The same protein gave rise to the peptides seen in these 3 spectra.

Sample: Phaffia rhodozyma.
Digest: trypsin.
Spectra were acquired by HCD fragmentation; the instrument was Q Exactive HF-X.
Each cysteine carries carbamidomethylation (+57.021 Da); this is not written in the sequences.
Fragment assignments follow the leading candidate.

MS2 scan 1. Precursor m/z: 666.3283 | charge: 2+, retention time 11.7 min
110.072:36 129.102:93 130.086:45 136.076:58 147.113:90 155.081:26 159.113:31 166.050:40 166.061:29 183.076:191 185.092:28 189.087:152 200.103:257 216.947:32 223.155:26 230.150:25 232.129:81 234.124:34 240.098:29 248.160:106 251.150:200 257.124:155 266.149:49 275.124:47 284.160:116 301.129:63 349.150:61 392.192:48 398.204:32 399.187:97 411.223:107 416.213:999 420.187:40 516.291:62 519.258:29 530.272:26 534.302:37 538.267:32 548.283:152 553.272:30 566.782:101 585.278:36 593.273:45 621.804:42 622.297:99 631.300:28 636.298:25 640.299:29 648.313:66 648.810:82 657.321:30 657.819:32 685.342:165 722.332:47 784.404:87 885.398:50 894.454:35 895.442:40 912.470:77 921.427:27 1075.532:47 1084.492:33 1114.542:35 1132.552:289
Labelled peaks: 147.113 [y1 +K] | 248.160 [y2 +T] | 411.223 [y3 +Y] | 548.283 [y4 +H] | 685.342 [y5 +H] | 784.404 [y6 +V] | 912.470 [y7 +Q] | 1075.532 [y8 +Y] | 538.267 [y8^2] | 1132.552 [y9 +G] | 566.782 [y9^2] | 200.103 [b2 +AQ] | 257.124 [b3 +G] | 420.187 [b4 +Y] | 921.427 [b8] | 1084.492 [b9 +Y] | 593.273 [b10^2 +T] | 129.102 [y1-H2O] | 130.086 [y1-NH3] | 230.150 [y2-H2O] | 530.272 [y4-H2O] | 894.454 [y7-H2O] | 895.442 [y7-NH3] | 1114.542 [y9-H2O] | 621.804 [y10-H2O^2] | 622.297 [y10-NH3^2] | 183.076 [b2-NH3] | 240.098 [b3-NH3] | 392.192 [a4] | 657.321 [precursor-H2O^2] | 657.819 [precursor-NH3^2] | 275.124 [int(HH)] | 301.129 [int(HY)] | 349.150 [int(QGY)] | 110.072 [H immonium] | 136.076 [Y immonium]
Rank 1: AQGYQVHHYTK (99%)

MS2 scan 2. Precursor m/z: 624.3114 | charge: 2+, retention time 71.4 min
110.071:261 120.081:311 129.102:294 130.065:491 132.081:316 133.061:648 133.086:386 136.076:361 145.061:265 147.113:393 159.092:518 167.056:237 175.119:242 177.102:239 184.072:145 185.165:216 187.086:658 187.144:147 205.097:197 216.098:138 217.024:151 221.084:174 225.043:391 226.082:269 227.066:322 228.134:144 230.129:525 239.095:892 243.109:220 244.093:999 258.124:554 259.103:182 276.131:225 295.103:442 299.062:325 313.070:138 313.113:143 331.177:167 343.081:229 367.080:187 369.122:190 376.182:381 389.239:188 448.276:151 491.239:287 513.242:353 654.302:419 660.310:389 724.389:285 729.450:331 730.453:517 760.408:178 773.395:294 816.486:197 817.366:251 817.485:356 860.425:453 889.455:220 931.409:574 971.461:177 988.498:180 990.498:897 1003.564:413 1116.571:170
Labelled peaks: 147.113 [y1 +K] | 389.239 [y3 +LE] | 760.408 [y6 +EEL] | 889.455 [y7 +E] | 990.498 [y8 +T] | 258.124 [b2 +AW] | 129.102 [y1-H2O] | 230.129 [a2] | 331.177 [a3] | 159.092 [W immonium]
Rank 1: AWTEEELLEK (99%)

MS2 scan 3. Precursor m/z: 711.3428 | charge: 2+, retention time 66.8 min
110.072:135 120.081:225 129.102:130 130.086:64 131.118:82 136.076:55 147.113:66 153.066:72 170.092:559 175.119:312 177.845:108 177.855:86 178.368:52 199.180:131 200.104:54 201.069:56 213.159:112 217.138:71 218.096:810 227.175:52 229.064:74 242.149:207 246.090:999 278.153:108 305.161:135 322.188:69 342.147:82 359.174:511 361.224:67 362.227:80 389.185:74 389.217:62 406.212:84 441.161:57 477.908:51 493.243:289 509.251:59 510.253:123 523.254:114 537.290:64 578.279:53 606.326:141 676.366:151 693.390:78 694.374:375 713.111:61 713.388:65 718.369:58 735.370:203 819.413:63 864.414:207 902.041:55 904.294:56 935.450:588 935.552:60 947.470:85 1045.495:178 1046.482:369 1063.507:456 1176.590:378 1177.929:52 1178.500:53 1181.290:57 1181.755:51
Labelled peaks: 147.113 [y1 +K] | 278.153 [y2 +M] | 406.212 [y3 +Q] | 493.243 [y4 +S] | 606.326 [y5 +L] | 735.370 [y6 +E] | 864.414 [y7 +E] | 935.450 [y8 +A] | 1063.507 [y9 +Q] | 1176.590 [y10 +I] | 246.090 [b2 +NM] | 359.174 [b3 +I] | 129.102 [y1-H2O] | 130.086 [y1-NH3] | 389.185 [y3-NH3] | 1045.495 [y9-H2O] | 1046.482 [y9-NH3] | 523.254 [y9-H2O^2] | 229.064 [b2-NH3] | 342.147 [b3-NH3] | 218.096 [a2] | 200.104 [int(QA)] | 242.149 [int(IQ)]
Rank 1: NMIQAEELSQMK (99%)

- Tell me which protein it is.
  phosphoglycerate dehydrogenase (A0A0F7SJS4).

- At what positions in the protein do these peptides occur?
  AQGYQVHHYTK (118-128), AWTEEELLEK (129-138), NMIQAEELSQMK (307-318).

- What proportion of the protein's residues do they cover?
  6% of the sequence (33 out of 510 residues).